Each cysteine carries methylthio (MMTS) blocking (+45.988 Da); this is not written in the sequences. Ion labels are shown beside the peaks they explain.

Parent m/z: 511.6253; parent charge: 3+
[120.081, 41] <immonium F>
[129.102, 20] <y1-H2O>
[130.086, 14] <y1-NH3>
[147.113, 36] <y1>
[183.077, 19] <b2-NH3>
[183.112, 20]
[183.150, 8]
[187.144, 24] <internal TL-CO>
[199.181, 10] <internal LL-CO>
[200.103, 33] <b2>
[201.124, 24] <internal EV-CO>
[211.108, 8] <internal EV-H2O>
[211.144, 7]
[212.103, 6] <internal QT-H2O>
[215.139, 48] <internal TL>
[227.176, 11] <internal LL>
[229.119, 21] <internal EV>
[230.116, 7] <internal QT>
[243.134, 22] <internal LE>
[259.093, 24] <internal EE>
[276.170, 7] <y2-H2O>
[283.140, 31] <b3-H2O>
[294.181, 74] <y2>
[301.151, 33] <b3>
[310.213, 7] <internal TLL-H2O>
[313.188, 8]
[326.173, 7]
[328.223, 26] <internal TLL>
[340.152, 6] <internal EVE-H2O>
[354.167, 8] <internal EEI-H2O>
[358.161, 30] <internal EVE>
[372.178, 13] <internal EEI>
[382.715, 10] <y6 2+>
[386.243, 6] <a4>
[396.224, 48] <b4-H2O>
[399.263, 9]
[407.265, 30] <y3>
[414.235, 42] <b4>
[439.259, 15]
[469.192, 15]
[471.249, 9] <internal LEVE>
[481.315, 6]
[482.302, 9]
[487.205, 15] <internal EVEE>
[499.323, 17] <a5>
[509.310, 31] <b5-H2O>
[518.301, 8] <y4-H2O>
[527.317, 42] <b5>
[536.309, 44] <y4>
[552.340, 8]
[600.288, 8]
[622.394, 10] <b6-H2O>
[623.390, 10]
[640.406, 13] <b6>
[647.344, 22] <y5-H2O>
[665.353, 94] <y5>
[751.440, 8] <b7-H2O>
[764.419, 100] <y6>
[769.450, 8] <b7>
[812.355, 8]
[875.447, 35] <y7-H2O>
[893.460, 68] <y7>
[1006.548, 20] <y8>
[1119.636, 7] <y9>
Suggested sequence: AQTLLLEVEEIFK [0.99]
Modifications: none | Calculated mass: 1531.8498 Da | Precursor error: +2.8 ppm | Matched intensity: 90% | Protein's organism: Rattus norvegicus | Residues the ladder does not order: A1-Q2

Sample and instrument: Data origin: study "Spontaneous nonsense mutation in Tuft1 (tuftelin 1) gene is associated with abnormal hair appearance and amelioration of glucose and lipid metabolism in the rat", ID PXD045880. Biological source: Rattus norvegicus. Conditions of this sample: strain: BXH6 recombinant inbred; material: liver; genotype: Tuft1 nonsense mutant. Digestion protease: trypsin. Acquisition details: instrument Orbitrap Exploris 480, fragmentation HCD.